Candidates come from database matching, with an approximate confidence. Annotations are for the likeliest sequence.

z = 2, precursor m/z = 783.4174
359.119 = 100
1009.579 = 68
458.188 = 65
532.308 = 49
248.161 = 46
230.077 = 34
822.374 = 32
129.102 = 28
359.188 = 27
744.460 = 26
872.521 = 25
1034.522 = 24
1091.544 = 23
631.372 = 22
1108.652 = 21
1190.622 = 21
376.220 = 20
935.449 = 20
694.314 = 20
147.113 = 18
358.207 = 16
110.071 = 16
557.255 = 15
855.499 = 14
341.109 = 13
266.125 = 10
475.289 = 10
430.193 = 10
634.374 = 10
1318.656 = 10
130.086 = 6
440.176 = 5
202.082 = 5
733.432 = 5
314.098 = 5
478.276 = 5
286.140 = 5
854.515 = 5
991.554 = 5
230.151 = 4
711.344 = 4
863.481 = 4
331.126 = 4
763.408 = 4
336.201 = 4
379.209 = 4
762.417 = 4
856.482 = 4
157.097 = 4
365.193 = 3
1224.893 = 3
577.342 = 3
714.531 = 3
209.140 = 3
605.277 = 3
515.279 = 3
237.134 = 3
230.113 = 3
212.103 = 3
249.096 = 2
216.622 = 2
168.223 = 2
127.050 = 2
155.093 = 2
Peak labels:
mz,ion
147.113,y1 +K
248.161,y2 +T
376.220,y3 +Q
475.289,y4 +V
532.308,y5 +G
631.372,y6 +V
744.460,y7 +L
872.521,y8 +Q
1009.579,y9 +H
1108.652,y10 +V
230.077,b2 +(cam)-DG
359.119,b3 +E
458.188,b4 +V
557.255,b5 +V
694.314,b6 +H
822.374,b7 +Q
935.449,b8 +L
1034.522,b9 +V
1091.544,b10 +G
1190.622,b11 +V
129.102,y1-H2O
130.086,y1-NH3
230.151,y2-H2O
358.207,y3-H2O
359.188,y3-NH3
515.279,y5-NH3
854.515,y8-H2O
855.499,y8-NH3
341.109,b3-H2O
440.176,b4-H2O
202.082,a2
331.126,a3
430.193,a4
157.097,VG internal
209.140,VH-CO internal
212.103,QT-H2O internal
230.113,QT internal
237.134,VH internal
266.125,HQ internal
286.140,GEV internal
336.201,VVH internal
365.193,VHQ internal
379.209,HQL internal
478.276,VHQL internal
110.071,H immonium
Interpretation: (cam)-DGEVVHQLVGVQTK (fair)

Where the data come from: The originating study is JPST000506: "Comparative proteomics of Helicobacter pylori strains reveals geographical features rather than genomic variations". Bacterial cell lysates digested with trypsin, with phosphopeptide analysis; LC-MS/MS on Q Exactive and TripleTOF 5600 instruments. Recorded for this sample: organism: Helicobacter pylori. For digestion, trypsin was used.